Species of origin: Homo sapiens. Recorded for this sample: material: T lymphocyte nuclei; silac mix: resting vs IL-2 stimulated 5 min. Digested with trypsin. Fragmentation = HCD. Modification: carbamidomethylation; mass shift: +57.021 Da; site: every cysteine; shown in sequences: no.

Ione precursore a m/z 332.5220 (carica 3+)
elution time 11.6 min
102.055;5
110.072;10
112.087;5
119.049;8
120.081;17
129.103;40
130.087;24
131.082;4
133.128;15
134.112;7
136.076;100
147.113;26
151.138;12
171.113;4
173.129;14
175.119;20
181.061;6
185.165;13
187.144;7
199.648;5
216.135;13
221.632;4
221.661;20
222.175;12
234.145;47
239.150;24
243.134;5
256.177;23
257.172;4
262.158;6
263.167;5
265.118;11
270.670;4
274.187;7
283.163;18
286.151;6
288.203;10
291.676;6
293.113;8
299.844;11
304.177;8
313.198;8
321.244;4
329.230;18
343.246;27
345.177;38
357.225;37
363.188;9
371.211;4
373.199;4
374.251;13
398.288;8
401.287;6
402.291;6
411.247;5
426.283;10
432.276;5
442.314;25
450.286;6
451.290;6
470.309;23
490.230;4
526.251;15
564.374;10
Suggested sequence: VRTIYESK (confidence 99%)
Modifications: none; Molecular formula: C44H74N12O14; Calculated mass: 994.5447 Da; Share of listed intensity explained: 58%; Source protein: H/ACA ribonucleoprotein complex subunit DKC1 (DKC1, O60832)
Fragment assignments: {"Imm-E": 102.055, "Imm-R-NH3": 112.087, "b2-NH3++": 120.081, "y1-H2O": 129.103, "y1-NH3": 130.087, "Imm-Y": 136.076, "y1": 147.113, "y2-H2O": 216.135, "y2": 234.145, "b2-NH3": 239.150, "b2": 256.177, "int(YE-CO)": 265.118, "int(YE)": 293.113, "a3": 329.230, "y3-H2O": 345.177, "b3": 357.225, "y3": 363.188, "b6-NH3++": 373.199, "a4": 442.314, "b4": 470.309, "y4": 526.251}